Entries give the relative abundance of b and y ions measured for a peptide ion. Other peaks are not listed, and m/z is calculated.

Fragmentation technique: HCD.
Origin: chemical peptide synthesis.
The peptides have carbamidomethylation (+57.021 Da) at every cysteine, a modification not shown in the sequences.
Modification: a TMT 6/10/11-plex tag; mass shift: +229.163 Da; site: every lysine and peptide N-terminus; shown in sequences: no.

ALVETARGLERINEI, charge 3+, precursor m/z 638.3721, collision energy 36
132.102 [20%] [y1]
301.207 [18%] [b1]
414.291 [40%] [b2]
485.798 [38%] [b7(2+)]
513.360 [48%] [b3]
570.851 [12%] [b9(2+)]
635.372 [47%] [b10(2+)]
636.357 [100%] [y11(2+)]
642.402 [85%] [b4]
644.373 [26%] [y5]
700.878 [9%] [y12(2+)]
743.450 [21%] [b5]
750.412 [17%] [y13(2+)]
773.415 [11%] [y6]
806.954 [24%] [y14(2+)]
814.487 [17%] [b6]
943.521 [41%] [y8]

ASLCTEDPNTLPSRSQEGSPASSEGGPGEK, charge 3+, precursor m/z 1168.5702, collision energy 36
301.207 [16%] [b1]
376.276 [23%] [y1]
388.239 [18%] [b2]
501.323 [11%] [b3]
505.318 [2%] [y2]
562.340 [2%] [y3]
659.393 [16%] [y4]
661.354 [7%] [b4]
716.414 [9%] [y5]
762.402 [7%] [b5]
773.435 [18%] [y6]
891.444 [9%] [b6]
902.478 [5%] [y7]
1006.471 [100%] [b7]
1037.006 [7%] [y19(2+)]
1058.513 [2%] [b17(2+)]
1076.542 [7%] [y9]
1147.579 [5%] [y10]
1244.632 [14%] [y11]
1249.620 [23%] [y23(2+)]
1301.616 [2%] [b23(2+)]
1388.686 [5%] [y13]
1431.699 [5%] [b11]

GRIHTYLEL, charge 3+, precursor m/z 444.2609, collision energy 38
132.102 [47%] [y1]
222.150 [4%] [b2(2+)]
287.192 [1%] [b1]
347.222 [17%] [b4(2+)]
397.745 [43%] [b5(2+)]
479.277 [100%] [b6(2+)]
535.819 [34%] [b7(2+)]
556.377 [2%] [b3]
600.340 [14%] [b8(2+)]
693.436 [2%] [b4]
794.483 [3%] [b5]
957.547 [5%] [b6]

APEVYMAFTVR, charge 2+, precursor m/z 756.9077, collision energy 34
175.119 [27%] [y1]
301.207 [100%] [b1]
375.235 [4%] [y3]
527.303 [12%] [b3]
606.808 [5%] [y10(2+)]
626.371 [10%] [b4]
789.434 [22%] [b5]
887.444 [9%] [y7]
920.475 [13%] [b6]
986.513 [17%] [y8]
991.512 [19%] [b7]
1212.608 [88%] [y10]
1239.628 [8%] [b9]
1338.697 [5%] [b10]

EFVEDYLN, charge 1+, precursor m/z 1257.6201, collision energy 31
359.213 [21%] [b1]
506.281 [30%] [b2]
605.350 [24%] [b3]
734.392 [24%] [b4]
849.419 [100%] [b5]
1012.482 [46%] [b6]
1125.567 [22%] [b7]

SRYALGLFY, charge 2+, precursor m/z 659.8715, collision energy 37
182.081 [36%] [y1]
317.202 [3%] [b1]
329.150 [61%] [y2]
354.206 [13%] [b4(2+)]
410.748 [10%] [b5(2+)]
439.258 [82%] [b6(2+)]
473.303 [9%] [b2]
495.800 [89%] [b7(2+)]
569.335 [42%] [b8(2+)]
636.367 [3%] [b3]
707.404 [12%] [b4]
820.488 [12%] [b5]
877.509 [100%] [b6]
990.593 [87%] [b7]
1002.541 [4%] [y8]
1137.662 [12%] [b8]

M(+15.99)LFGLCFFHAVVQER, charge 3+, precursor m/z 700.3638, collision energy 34
175.119 [8%] [y1]
304.162 [1%] [y2]
377.206 [1%] [b1]
419.730 [22%] [y7(2+)]
432.220 [4%] [y3]
490.290 [2%] [b2]
493.264 [5%] [y8(2+)]
531.289 [9%] [y4]
566.799 [2%] [y9(2+)]
630.357 [22%] [y5]
637.358 [3%] [b3]
646.814 [4%] [y10(2+)]
699.849 [7%] [b9(2+)]
701.394 [100%] [y6]
735.367 [5%] [b10(2+)]
784.901 [2%] [b11(2+)]
805.401 [1%] [y13(2+)]
807.464 [8%] [b5]
838.453 [21%] [y7]
967.494 [5%] [b6]
985.521 [7%] [y8]
1114.563 [3%] [b7]
1132.590 [2%] [y9]
1261.631 [3%] [b8]
1292.620 [1%] [y10]